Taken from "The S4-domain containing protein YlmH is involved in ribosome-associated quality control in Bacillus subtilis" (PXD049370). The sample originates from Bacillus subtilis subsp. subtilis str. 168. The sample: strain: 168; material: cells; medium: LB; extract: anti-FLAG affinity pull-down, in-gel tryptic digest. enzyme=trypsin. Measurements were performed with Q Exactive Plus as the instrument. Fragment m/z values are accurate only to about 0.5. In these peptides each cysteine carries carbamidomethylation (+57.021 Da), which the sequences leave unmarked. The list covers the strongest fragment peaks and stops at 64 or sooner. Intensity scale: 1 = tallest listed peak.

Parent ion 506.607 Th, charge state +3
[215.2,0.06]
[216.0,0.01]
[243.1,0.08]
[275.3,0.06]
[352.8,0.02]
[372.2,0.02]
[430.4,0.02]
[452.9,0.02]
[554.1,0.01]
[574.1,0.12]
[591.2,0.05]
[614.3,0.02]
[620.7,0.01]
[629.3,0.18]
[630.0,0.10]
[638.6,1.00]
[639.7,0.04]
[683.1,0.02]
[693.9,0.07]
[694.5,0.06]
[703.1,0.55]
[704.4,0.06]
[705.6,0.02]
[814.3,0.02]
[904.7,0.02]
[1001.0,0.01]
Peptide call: IEELESILSNDKK
Assignment confidence: 99%
Not ruled out: none
Chemical formula: C65H112N16O25 | Calculated mass: 1516.7985 Da | Intensity explained: 87% | Cleavages seen: 7 of 12 | Source protein: DNA topoisomerase 4 subunit A (parC, Q45066) | Position in protein: 449-461 | Organism: Bacillus subtilis | Neutral mass: 1516.799 Da | Order not shown by the fragments: L4-E5, S6-I7, S9-D11
Peak labels:
215.2	a2
243.1	b2
275.3	y2
372.2	b3
452.9	y8++
574.1	y10++
591.2	y5
614.3	b5
629.3	y11-H2O++
638.6	y11++
693.9	y12-H2O++
703.1	y12++
704.4	y6